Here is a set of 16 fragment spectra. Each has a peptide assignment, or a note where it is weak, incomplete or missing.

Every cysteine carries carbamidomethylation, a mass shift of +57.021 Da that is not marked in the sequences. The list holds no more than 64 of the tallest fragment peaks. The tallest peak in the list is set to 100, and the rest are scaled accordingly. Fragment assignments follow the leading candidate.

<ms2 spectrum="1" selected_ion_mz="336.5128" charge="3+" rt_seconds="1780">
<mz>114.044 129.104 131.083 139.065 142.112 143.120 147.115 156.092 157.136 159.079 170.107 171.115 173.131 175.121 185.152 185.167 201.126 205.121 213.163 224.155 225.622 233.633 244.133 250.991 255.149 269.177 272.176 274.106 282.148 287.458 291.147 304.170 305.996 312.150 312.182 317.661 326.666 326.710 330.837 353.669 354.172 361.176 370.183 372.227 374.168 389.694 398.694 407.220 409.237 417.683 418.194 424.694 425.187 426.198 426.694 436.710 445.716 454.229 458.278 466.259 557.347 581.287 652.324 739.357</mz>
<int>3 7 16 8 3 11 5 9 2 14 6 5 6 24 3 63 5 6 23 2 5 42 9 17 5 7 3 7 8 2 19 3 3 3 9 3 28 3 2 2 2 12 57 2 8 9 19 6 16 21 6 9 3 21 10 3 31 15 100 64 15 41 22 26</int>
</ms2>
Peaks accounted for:
| m/z | ion |
|---|---|
| 175.121 | y1 |
| 312.182 | y2 |
| 409.237 | y3 |
| 205.121 | y3++ |
| 466.259 | y4 |
| 233.633 | y4++ |
| 581.287 | y5 |
| 291.147 | y5++ |
| 652.324 | y6 |
| 326.666 | y6++ |
| 739.357 | y7 |
| 370.183 | y7++ |
| 317.661 | y6-H2O++ |
| 361.176 | y7-H2O++ |
| 131.083 | int(SA-CO) |
| 159.079 | int(SA) |
| 173.131 | int(LS-CO) |
| 201.126 | int(LS) |
| 274.106 | int(SAD) |
Best hit: (+42.01)-LLSADGPHR
How sure: fairly confident
Observed mass: 1006.517 Da

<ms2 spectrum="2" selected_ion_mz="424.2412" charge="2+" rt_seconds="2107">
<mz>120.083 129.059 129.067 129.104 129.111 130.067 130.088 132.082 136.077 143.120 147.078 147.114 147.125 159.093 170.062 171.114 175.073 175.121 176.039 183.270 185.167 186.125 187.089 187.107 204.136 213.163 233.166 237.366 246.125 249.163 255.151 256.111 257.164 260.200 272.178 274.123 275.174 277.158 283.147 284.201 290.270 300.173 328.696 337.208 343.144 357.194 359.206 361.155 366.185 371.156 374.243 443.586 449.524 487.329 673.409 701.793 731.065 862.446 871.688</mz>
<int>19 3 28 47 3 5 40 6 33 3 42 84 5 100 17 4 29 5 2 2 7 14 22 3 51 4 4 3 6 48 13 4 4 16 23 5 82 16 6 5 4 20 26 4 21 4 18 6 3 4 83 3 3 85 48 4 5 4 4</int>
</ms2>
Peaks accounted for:
| m/z | ion |
|---|---|
| 147.114 | y1 |
| 204.136 | y2 |
| 275.174 | y3 |
| 374.243 | y4 |
| 487.329 | y5 |
| 673.409 | y6 |
| 337.208 | y6++ |
| 175.073 | b2 |
| 361.155 | b3 |
| 129.104 | y1-H2O |
| 130.088 | y1-NH3 |
| 186.125 | y2-H2O |
| 187.107 | y2-NH3 |
| 257.164 | y3-H2O |
| 328.696 | y6-NH3++ |
| 343.144 | b3-H2O |
| 147.078 | a2 |
| 129.067 | int(AG) |
| 143.120 | int(VA-CO) |
| 171.114 | int(VA) |
| 185.167 | int(LV-CO) |
| 213.163 | int(LV) |
| 246.125 | int(SW-CO) |
| 256.111 | int(SW-H2O) |
| 272.178 | int(WL-CO) |
| 274.123 | int(SW) |
| 284.201 | int(LVA) |
| 300.173 | int(WL) |
| 159.093 | Imm-W |
Best hit: SSWLVAGK
How sure: confident
Observed mass: 846.468 Da

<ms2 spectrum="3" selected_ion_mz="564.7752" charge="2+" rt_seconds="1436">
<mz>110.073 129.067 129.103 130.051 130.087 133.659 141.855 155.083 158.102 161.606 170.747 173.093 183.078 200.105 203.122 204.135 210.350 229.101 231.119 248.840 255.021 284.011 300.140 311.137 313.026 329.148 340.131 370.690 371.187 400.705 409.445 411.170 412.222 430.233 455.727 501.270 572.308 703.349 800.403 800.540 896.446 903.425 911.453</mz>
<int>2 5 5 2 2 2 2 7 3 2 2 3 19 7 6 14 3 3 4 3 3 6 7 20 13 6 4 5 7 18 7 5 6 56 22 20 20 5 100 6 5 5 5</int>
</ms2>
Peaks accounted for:
| m/z | ion |
|---|---|
| 204.135 | y2 |
| 430.233 | y4 |
| 501.270 | y5 |
| 572.308 | y6 |
| 703.349 | y7 |
| 800.403 | y8 |
| 400.705 | y8++ |
| 329.148 | b3 |
| 129.103 | y1-H2O |
| 130.087 | y1-NH3 |
| 412.222 | y4-H2O |
| 455.727 | y9-H2O++ |
| 183.078 | b2-H2O |
| 311.137 | b3-H2O |
| 173.093 | a2 |
| 200.105 | int(AQ) |
| 229.101 | int(PM) |
| 300.140 | int(PMA) |
Best hit: EAQPMAAPEGK
How sure: confident
Observed mass: 1127.536 Da

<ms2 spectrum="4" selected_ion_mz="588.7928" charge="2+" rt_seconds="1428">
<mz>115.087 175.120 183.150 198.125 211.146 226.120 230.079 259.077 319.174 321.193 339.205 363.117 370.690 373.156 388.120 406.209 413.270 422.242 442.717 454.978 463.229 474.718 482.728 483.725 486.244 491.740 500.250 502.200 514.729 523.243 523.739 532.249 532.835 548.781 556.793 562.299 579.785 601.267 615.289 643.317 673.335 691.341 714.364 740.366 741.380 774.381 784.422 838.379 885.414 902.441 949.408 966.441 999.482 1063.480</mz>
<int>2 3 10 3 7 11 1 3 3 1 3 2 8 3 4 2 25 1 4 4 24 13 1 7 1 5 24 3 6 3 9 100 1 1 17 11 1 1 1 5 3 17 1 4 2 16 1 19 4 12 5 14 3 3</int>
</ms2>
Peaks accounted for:
| m/z | ion |
|---|---|
| 175.120 | y1 |
| 319.174 | y3 |
| 406.209 | y4 |
| 463.229 | y5 |
| 562.299 | y6 |
| 691.341 | y7 |
| 838.379 | y8 |
| 966.441 | y9 |
| 483.725 | y9++ |
| 1063.480 | y10 |
| 532.249 | y10++ |
| 211.146 | b2 |
| 339.205 | b3 |
| 486.244 | b4 |
| 615.289 | b5 |
| 714.364 | b6 |
| 673.335 | y7-H2O |
| 774.381 | y8-CH4SO |
| 902.441 | y9-CH4SO |
| 949.408 | y9-NH3 |
| 474.718 | y9-H2O++ |
| 500.250 | y10-CH4SO++ |
| 523.243 | y10-H2O++ |
| 523.739 | y10-NH3++ |
| 321.193 | b3-H2O |
| 422.242 | b4-CH4SO |
| 183.150 | a2 |
| 556.793 | p-CH4SO++ |
| 579.785 | p-H2O++ |
| 198.125 | int(PQ-CO) |
| 226.120 | int(PQ) |
| 373.156 | int(PQM(+15.99)) |
| 502.200 | int(PQM(+15.99)E) |
| 601.267 | int(PQM(+15.99)EV) |
Best hit: LPQM(+15.99)EVGSGSR
How sure: confident
Observed mass: 1175.571 Da

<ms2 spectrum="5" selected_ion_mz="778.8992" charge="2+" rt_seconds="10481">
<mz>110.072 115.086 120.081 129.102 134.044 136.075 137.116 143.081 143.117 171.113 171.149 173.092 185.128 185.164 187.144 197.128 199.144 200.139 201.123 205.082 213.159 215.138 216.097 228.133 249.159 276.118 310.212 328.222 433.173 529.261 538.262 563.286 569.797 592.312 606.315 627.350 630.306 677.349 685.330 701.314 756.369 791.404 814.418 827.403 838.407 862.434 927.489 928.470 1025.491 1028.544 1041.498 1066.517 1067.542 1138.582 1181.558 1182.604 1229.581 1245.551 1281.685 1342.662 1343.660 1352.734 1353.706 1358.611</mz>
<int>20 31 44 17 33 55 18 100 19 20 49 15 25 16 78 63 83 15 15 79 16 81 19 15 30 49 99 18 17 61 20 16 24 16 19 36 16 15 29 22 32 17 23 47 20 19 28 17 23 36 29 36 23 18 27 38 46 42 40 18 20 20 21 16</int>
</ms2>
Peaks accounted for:
| m/z | ion |
|---|---|
| 134.044 | y1 |
| 205.082 | y2 |
| 276.118 | y3 |
| 529.261 | y6 |
| 630.306 | y7 |
| 838.407 | y9 |
| 1066.517 | y11 |
| 1229.581 | y12 |
| 1342.662 | y13 |
| 215.138 | b2 |
| 328.222 | b3 |
| 606.315 | b5 |
| 927.489 | b8 |
| 1028.544 | b9 |
| 1182.604 | b11 |
| 1281.685 | b12 |
| 1352.734 | b13 |
| 197.128 | b2-H2O |
| 310.212 | b3-H2O |
| 187.144 | a2 |
| 115.086 | int(AA-CO) |
| 143.081 | int(AA) |
| 143.117 | int(VA-CO) |
| 171.113 | int(VA) |
| 185.128 | int(IA) |
| 228.133 | int(GVA) |
| 110.072 | Imm-H |
| 136.075 | Imm-Y |
| 1343.660 | y13 isotope |
Best hit: LTLYDIAHTPGVAAD
How sure: confident
Observed mass: 1555.784 Da

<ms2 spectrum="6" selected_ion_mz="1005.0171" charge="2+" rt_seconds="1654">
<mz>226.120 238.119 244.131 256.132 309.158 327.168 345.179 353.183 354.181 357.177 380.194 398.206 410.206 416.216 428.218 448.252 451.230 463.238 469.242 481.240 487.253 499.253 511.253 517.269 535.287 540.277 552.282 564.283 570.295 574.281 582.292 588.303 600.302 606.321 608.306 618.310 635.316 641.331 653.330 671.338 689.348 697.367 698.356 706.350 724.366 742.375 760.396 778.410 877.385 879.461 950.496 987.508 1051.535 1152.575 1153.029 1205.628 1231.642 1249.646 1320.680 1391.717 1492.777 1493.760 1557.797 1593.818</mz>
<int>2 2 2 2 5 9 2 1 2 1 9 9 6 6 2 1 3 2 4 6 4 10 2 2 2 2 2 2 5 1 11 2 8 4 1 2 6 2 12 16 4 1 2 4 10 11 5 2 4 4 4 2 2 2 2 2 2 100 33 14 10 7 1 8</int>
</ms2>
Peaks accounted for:
| m/z | ion |
|---|---|
| 448.252 | y4 |
| 535.287 | y5 |
| 606.321 | y6 |
| 778.410 | y8 |
| 879.461 | y9 |
| 950.496 | y10 |
| 1051.535 | y11 |
| 1152.575 | y12 |
| 1249.646 | y13 |
| 1320.680 | y14 |
| 1391.717 | y15 |
| 1492.777 | y16 |
| 1593.818 | y17 |
| 244.131 | b3 |
| 345.179 | b4 |
| 416.216 | b5 |
| 517.269 | b6 |
| 618.310 | b7 |
| 689.348 | b8 |
| 760.396 | b9 |
| 588.303 | y6-H2O |
| 1231.642 | y13-H2O |
| 226.120 | b3-H2O |
| 327.168 | b4-H2O |
| 398.206 | b5-H2O |
| 499.253 | b6-H2O |
| 600.302 | b7-H2O |
| 671.338 | b8-H2O |
| 742.375 | b9-H2O |
Best hit: AATTATTAAPTTATTAASTTAR
How sure: confident
Observed mass: 2008.020 Da

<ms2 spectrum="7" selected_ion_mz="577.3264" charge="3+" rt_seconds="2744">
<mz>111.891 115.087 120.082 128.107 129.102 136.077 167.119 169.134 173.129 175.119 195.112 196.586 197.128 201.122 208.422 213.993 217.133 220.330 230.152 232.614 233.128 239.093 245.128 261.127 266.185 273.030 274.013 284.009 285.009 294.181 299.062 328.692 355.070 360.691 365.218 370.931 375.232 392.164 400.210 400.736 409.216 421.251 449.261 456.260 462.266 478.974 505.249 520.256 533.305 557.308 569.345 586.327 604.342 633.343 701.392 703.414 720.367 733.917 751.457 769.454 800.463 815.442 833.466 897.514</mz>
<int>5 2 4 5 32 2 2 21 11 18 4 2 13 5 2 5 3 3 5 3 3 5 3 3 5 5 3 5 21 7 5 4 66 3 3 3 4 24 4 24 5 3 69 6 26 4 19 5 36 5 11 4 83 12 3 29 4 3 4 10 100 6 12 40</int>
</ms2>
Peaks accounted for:
| m/z | ion |
|---|---|
| 175.119 | y1 |
| 375.232 | y3 |
| 462.266 | y4 |
| 533.305 | y5 |
| 604.342 | y6 |
| 703.414 | y7 |
| 800.463 | y8 |
| 400.736 | y8++ |
| 897.514 | y9 |
| 449.261 | y9++ |
| 701.392 | y13++ |
| 201.122 | b2 |
| 720.367 | b6 |
| 360.691 | b6++ |
| 833.466 | b7 |
| 586.327 | y6-H2O |
| 815.442 | b7-H2O |
| 173.129 | a2 |
| 167.119 | int(PP-CO) |
| 169.134 | int(PV-CO) |
| 195.112 | int(PP) |
| 197.128 | int(PV) |
| 217.133 | int(PF-CO) |
| 230.152 | int(TK) |
| 245.128 | int(PF) |
| 261.127 | int(M(+15.99)L) |
| 294.181 | int(PPV) |
| 365.218 | int(PPVA) |
| 392.164 | int(PFM(+15.99)) |
| 505.249 | int(PFM(+15.99)L) |
| 520.256 | int(KPFM(+15.99)) |
| 120.082 | Imm-F |
Best hit: VTKPFM(+15.99)LPPVAASSLR
How sure: confident
Observed mass: 1728.957 Da

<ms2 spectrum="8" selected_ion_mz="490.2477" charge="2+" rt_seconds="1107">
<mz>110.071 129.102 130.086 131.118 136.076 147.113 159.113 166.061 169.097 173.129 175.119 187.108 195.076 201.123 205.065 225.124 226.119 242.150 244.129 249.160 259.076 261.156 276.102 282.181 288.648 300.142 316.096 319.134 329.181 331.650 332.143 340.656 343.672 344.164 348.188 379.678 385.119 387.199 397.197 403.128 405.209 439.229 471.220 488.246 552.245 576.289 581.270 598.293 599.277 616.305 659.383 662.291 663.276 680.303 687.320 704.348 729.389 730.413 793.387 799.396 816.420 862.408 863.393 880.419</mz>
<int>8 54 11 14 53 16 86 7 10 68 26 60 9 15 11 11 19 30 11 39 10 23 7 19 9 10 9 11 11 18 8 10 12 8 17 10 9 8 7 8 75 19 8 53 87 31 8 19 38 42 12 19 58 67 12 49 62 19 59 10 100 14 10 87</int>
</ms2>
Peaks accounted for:
| m/z | ion |
|---|---|
| 147.113 | y1 |
| 261.156 | y2 |
| 348.188 | y3 |
| 405.209 | y4 |
| 552.245 | y5 |
| 680.303 | y6 |
| 340.656 | y6++ |
| 793.387 | y7 |
| 397.197 | y7++ |
| 880.419 | y8 |
| 187.108 | b2 |
| 129.102 | y1-H2O |
| 130.086 | y1-NH3 |
| 244.129 | y2-NH3 |
| 387.199 | y4-H2O |
| 488.246 | y5-CH4SO |
| 616.305 | y6-CH4SO |
| 662.291 | y6-H2O |
| 663.276 | y6-NH3 |
| 331.650 | y6-H2O++ |
| 332.143 | y6-NH3++ |
| 729.389 | y7-CH4SO |
| 816.420 | y8-CH4SO |
| 862.408 | y8-H2O |
| 863.393 | y8-NH3 |
| 169.097 | b2-H2O |
| 282.181 | b3-H2O |
| 159.113 | a2 |
| 173.129 | int(SL-CO) |
| 201.123 | int(SL) |
| 205.065 | int(M(+15.99)G) |
| 242.150 | int(LQ) |
| 276.102 | int(QM(+15.99)) |
| 329.181 | int(SLQ) |
Best hit: VSLQM(+15.99)GSNK
How sure: confident
Observed mass: 978.481 Da

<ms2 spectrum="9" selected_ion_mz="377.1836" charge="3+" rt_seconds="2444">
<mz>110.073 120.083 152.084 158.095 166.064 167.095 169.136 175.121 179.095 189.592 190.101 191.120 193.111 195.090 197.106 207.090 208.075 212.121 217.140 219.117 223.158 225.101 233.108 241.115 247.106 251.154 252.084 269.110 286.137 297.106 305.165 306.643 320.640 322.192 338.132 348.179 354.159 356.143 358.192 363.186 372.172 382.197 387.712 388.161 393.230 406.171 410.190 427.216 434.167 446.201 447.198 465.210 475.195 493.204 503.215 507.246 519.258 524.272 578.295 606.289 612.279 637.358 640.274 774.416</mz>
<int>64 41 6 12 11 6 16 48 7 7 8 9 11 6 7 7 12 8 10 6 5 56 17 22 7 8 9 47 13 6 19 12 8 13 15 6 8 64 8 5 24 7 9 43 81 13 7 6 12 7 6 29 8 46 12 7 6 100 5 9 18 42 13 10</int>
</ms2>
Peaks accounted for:
| m/z | ion |
|---|---|
| 175.121 | y1 |
| 322.192 | y2 |
| 393.230 | y3 |
| 524.272 | y4 |
| 637.358 | y5 |
| 774.416 | y6 |
| 387.712 | y6++ |
| 348.179 | y8+++ |
| 225.101 | b2 |
| 356.143 | b3 |
| 493.204 | b4 |
| 247.106 | b4++ |
| 606.289 | b5 |
| 158.095 | y1-NH3 |
| 305.165 | y2-NH3 |
| 507.246 | y4-NH3 |
| 207.090 | b2-H2O |
| 338.132 | b3-H2O |
| 475.195 | b4-H2O |
| 197.106 | a2 |
| 465.210 | a4 |
| 578.295 | a5 |
| 191.120 | int(AF-CO) |
| 219.117 | int(AF) |
| 223.158 | int(HL-CO) |
| 241.115 | int(HM-CO) |
| 251.154 | int(HL) |
| 269.110 | int(HM) |
| 382.197 | int(MHL) |
| 406.171 | int(HMH) |
| 519.258 | int(HMHL) |
| 110.073 | Imm-H |
| 120.083 | Imm-F |
Best hit: SHMHLMAFR
How sure: confident
Observed mass: 1128.529 Da

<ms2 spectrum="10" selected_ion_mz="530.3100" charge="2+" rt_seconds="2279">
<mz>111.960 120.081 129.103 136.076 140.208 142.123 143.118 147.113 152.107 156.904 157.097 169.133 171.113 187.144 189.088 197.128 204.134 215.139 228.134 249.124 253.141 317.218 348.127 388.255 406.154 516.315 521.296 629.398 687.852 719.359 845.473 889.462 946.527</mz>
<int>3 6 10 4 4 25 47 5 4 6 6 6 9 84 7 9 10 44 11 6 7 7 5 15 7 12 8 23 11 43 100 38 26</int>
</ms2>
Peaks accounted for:
| m/z | ion |
|---|---|
| 147.113 | y1 |
| 204.134 | y2 |
| 317.218 | y3 |
| 388.255 | y4 |
| 516.315 | y5 |
| 629.398 | y6 |
| 845.473 | y8 |
| 946.527 | y9 |
| 215.139 | b2 |
| 129.103 | y1-H2O |
| 197.128 | b2-H2O |
| 187.144 | a2 |
| 521.296 | p-H2O++ |
| 143.118 | int(LG-CO) |
| 171.113 | int(LG) |
| 189.088 | int(TS) |
Best hit: LTSELQALGK
How sure: confident
Observed mass: 1058.605 Da

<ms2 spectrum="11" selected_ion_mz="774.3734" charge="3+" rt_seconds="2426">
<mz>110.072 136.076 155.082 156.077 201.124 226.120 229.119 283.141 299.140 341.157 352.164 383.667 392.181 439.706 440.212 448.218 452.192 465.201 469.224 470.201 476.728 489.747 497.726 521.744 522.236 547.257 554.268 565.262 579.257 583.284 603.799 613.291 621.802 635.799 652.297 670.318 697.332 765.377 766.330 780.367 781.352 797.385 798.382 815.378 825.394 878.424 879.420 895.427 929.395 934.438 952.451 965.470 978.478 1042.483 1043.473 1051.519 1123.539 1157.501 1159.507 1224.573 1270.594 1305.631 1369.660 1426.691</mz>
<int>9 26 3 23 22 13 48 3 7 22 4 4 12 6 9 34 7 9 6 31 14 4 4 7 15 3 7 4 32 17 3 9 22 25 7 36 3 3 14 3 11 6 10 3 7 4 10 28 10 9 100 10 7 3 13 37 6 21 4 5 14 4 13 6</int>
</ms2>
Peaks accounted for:
| m/z | ion |
|---|---|
| 156.077 | y1 |
| 341.157 | y4 |
| 470.201 | y5 |
| 583.284 | y6 |
| 670.318 | y7 |
| 798.382 | y8 |
| 895.427 | y9 |
| 448.218 | y9++ |
| 952.451 | y10 |
| 476.728 | y10++ |
| 1051.519 | y11 |
| 965.470 | y19++ |
| 229.119 | b2 |
| 392.181 | b3 |
| 697.332 | b6 |
| 825.394 | b7 |
| 1043.473 | b9 |
| 522.236 | b9++ |
| 1157.501 | b10 |
| 579.257 | b10++ |
| 1270.594 | b11 |
| 635.799 | b11++ |
| 1369.660 | b12 |
| 1426.691 | b13 |
| 452.192 | y5-H2O |
| 283.141 | y6-H2O++ |
| 780.367 | y8-H2O |
| 781.352 | y8-NH3 |
| 934.438 | y10-H2O |
| 878.424 | b8-H2O |
| 201.124 | a2 |
| 155.082 | int(GP) |
| 226.120 | int(PQ) |
| 469.224 | int(YPAH) |
| 110.072 | Imm-H |
| 136.076 | Imm-Y |
Best hit: VEYPAHQAM(+15.99)NLVGPQSIEGGAH
How sure: confident
Observed mass: 2320.098 Da

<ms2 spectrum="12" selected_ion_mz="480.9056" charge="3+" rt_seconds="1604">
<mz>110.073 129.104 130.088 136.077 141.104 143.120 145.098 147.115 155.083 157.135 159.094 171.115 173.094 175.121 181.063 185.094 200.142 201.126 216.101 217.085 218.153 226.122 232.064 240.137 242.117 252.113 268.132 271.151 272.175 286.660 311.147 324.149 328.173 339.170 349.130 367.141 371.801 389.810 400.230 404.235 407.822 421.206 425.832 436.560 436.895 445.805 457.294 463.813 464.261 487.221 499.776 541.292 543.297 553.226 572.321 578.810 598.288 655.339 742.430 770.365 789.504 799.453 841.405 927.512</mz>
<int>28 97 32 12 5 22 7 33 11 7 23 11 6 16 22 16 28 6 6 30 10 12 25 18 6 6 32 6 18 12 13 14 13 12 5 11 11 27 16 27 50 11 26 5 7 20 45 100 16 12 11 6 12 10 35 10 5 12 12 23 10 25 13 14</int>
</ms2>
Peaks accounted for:
| m/z | ion |
|---|---|
| 147.115 | y1 |
| 218.153 | y2 |
| 404.235 | y3 |
| 541.292 | y4 |
| 271.151 | y4++ |
| 655.339 | y5 |
| 328.173 | y5++ |
| 770.365 | y6 |
| 841.405 | y7 |
| 421.206 | y7++ |
| 129.104 | y1-H2O |
| 130.088 | y1-NH3 |
| 200.142 | y2-H2O |
| 201.126 | y2-NH3 |
| 367.141 | int(DNH) |
| 553.226 | int(DNHW) |
| 110.073 | Imm-H |
| 159.094 | Imm-W |
Best hit: (+42.01)-AMKNLADNHWAK
How sure: confident
Observed mass: 1439.695 Da

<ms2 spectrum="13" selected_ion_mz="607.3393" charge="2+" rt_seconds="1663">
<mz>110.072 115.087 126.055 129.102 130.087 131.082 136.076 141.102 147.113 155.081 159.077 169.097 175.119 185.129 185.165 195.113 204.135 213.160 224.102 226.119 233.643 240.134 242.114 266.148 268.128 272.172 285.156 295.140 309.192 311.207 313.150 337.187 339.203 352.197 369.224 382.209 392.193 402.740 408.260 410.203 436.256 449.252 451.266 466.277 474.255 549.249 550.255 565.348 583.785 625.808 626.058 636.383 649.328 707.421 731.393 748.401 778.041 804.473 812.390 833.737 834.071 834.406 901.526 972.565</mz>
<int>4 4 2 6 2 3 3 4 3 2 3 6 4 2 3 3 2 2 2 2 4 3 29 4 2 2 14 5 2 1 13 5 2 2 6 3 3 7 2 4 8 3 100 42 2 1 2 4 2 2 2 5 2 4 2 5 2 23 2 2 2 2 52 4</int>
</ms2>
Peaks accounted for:
| m/z | ion |
|---|---|
| 175.119 | y1 |
| 272.172 | y2 |
| 369.224 | y3 |
| 466.277 | y4 |
| 565.348 | y5 |
| 636.383 | y6 |
| 707.421 | y7 |
| 804.473 | y8 |
| 402.740 | y8++ |
| 901.526 | y9 |
| 451.266 | y9++ |
| 972.565 | y10 |
| 242.114 | b3 |
| 313.150 | b4 |
| 410.203 | b5 |
| 649.328 | b8 |
| 748.401 | b9 |
| 352.197 | y3-NH3 |
| 449.252 | y4-NH3 |
| 224.102 | b3-H2O |
| 295.140 | b4-H2O |
| 392.193 | b5-H2O |
| 285.156 | a4 |
| 382.209 | a5 |
| 141.102 | int(PA-CO) |
| 155.081 | int(GP) |
| 169.097 | int(PA) |
| 195.113 | int(PP) |
| 226.119 | int(GPA) |
| 240.134 | int(PAA) |
| 266.148 | int(PAP) |
| 337.187 | int(APPA) |
| 339.203 | int(PAAV) |
| 436.256 | int(PPAAV) |
Best hit: SGPAPPAAVPPPR
How sure: confident
Observed mass: 1212.664 Da

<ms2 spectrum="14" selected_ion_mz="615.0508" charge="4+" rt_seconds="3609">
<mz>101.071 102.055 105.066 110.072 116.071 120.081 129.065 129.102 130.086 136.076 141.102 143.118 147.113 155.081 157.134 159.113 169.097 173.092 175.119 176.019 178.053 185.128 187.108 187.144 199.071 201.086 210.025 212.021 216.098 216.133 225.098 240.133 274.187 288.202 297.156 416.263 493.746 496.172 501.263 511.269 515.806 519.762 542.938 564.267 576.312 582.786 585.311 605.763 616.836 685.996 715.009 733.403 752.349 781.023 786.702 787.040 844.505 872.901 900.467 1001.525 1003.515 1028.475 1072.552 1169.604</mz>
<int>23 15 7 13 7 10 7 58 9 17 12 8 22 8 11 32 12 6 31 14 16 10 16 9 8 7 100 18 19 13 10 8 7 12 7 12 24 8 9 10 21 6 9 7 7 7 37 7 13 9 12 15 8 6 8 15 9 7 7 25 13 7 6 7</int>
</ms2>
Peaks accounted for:
| m/z | ion |
|---|---|
| 900.467 | y7 |
| 1001.525 | y8 |
| 501.263 | y8++ |
| 1072.552 | y9 |
| 1169.604 | y10 |
| 585.311 | y10++ |
| 1028.475 | y18++ |
| 685.996 | y18+++ |
| 715.009 | y19+++ |
| 786.702 | y21+++ |
| 187.108 | b2 |
| 576.312 | y10-H2O++ |
| 169.097 | b2-H2O |
| 297.156 | b3-H2O |
| 159.113 | a2 |
| 101.071 | Imm-Q |
| 102.055 | Imm-E |
| 787.040 | y21+++ isotope |
Best hit: VSQSPSKDSEENPATEERPEKI
How sure: fairly confident
Observed mass: 2456.174 Da

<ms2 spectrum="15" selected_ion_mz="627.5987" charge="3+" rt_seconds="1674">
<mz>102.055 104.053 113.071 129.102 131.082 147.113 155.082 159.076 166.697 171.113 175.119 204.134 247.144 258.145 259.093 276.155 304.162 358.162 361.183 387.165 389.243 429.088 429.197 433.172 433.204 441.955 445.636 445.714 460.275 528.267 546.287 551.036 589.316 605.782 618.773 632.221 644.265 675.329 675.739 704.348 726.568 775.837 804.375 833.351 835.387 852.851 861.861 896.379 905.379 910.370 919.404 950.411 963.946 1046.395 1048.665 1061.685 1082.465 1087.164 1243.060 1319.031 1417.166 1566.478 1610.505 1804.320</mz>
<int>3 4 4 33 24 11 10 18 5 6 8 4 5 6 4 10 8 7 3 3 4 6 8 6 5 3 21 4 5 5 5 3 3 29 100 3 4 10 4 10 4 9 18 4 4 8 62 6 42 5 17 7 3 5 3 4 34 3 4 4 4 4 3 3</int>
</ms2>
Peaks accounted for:
| m/z | ion |
|---|---|
| 147.113 | y1 |
| 276.155 | y2 |
| 389.243 | y3 |
| 460.275 | y4 |
| 589.316 | y5 |
| 704.348 | y6 |
| 835.387 | y7 |
| 950.411 | y8 |
| 775.837 | y13++ |
| 833.351 | y14++ |
| 861.861 | y15++ |
| 905.379 | y16++ |
| 159.076 | b2 |
| 1046.395 | b10 |
| 129.102 | y1-H2O |
| 258.145 | y2-H2O |
| 852.851 | y15-H2O++ |
| 896.379 | y16-H2O++ |
| 131.082 | a2 |
| 387.165 | int(DDR) |
| 429.197 | int(DEAI) |
| 102.055 | Imm-E |
| 104.053 | Imm-M |
Best hit: ASGDDRAEEDMDEAIEK
How sure: confident
Observed mass: 1879.774 Da

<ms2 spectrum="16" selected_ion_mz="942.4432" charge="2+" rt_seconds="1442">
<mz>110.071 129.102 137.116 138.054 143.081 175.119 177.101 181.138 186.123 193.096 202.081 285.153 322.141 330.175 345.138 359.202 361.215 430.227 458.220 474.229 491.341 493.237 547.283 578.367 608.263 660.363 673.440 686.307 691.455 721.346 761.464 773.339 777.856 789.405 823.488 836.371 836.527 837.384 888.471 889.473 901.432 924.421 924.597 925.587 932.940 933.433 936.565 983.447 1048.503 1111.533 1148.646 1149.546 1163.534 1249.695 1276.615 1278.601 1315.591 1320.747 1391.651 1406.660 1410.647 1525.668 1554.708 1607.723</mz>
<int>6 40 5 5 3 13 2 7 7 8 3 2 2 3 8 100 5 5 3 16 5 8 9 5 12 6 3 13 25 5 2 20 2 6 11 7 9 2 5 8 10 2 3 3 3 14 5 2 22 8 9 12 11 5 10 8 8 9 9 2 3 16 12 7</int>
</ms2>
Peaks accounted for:
| m/z | ion |
|---|---|
| 175.119 | y1 |
| 361.215 | y3 |
| 547.283 | y5 |
| 660.363 | y6 |
| 789.405 | y7 |
| 888.471 | y8 |
| 1048.503 | y9 |
| 1149.546 | y10 |
| 1278.601 | y11 |
| 1406.660 | y12 |
| 836.371 | b7 |
| 933.433 | p-H2O++ |
Best hit: KFSN(+0.98)QETCVEIGESVR
How sure: leaning
Alternative assignments: KFSNQ(+0.98)ETCVEIGESVR (doubtful)
Observed mass: 1882.872 Da

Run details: Species of origin: Homo sapiens. Note that fragmentation was by HCD.